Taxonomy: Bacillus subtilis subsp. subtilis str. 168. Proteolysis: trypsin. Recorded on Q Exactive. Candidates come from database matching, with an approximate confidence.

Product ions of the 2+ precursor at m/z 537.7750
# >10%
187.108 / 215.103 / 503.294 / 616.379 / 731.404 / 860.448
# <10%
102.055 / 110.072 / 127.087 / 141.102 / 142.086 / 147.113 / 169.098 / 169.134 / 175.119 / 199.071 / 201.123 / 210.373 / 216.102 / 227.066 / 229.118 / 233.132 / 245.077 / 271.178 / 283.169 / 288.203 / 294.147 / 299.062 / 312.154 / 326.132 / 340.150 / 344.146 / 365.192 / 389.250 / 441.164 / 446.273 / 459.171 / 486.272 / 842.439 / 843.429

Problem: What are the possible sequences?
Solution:
1. DVEDLGGTLR (confidence 0.99)

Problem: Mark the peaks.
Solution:
| m/z | ion |
|---|---|
| 187.108 | a(2) |
| 503.294 | y(5) |
| 860.448 | y(8) |
| 215.103 | b(2) |
| 616.379 | y(6) |
| 731.404 | y(7) |
| 175.119 | y(1) |
| 446.273 | y(4) |
| 245.077 | int ED |
| 459.171 | b(4) |
| 344.146 | b(3) |
| 842.439 | y(8)-H2O |
| 227.066 | int ED-H2O |
| 102.055 | imm(E) |
| 288.203 | y(2) |
| 389.250 | y(3) |
| 843.429 | y(8)-NH3 |
| 201.123 | int VE-CO |
| 271.178 | y(2)-NH3 |
| 326.132 | b(3)-H2O |
| 486.272 | y(5)-NH3 |
| 441.164 | b(4)-H2O |
| 229.118 | int VE |

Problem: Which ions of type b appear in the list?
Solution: b2, b3 and b4.

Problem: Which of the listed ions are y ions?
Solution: y1, y2, y3, y4, y5, y6, y7 and y8.

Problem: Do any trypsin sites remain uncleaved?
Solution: Zero missed sites.

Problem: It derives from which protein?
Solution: CTP synthase (pyrG, P13242), residues 423 to 432.